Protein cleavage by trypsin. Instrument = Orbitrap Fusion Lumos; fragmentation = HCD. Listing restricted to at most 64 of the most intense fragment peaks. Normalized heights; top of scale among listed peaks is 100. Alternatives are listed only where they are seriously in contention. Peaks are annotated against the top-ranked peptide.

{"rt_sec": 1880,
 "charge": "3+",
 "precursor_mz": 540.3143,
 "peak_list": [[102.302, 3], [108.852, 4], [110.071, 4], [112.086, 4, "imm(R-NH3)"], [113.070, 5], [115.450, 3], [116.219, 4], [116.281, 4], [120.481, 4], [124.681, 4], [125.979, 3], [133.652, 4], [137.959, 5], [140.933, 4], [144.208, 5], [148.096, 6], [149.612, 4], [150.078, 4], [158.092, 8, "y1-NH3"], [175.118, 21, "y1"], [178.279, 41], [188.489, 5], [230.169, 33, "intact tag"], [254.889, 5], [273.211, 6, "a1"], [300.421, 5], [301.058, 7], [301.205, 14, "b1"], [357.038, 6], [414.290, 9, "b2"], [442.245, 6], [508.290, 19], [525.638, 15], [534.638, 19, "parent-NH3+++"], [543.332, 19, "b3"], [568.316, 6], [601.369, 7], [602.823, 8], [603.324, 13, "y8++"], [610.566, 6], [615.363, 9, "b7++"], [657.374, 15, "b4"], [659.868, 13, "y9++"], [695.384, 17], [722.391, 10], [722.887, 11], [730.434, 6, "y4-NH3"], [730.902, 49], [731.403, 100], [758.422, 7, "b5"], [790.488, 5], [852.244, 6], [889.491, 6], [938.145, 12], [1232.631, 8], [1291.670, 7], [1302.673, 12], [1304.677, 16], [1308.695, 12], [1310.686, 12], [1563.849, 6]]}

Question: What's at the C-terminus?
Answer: R, that is, arginine.

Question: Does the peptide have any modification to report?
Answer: Yes, the following: a TMT 6/10/11-plex tag on the N-terminus and a TMT 6/10/11-plex tag on K7.

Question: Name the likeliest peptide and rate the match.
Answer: [+229.1629]-AIENTNK[+229.1629]NTR
Confidence: 99%

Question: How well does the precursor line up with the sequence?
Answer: Computed m/z 540.3141, giving +0.4 ppm error.

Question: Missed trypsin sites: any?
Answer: 1 skipped, after K7.

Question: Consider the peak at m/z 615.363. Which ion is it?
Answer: It is b7++ at m/z 615.363: the first 7 residues (AIENTNK), charge 2+.

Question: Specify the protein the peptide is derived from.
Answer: Carboxypeptidase B2 (CPB2, A0A8C0SRM1, Canis lupus), residues 343 to 352.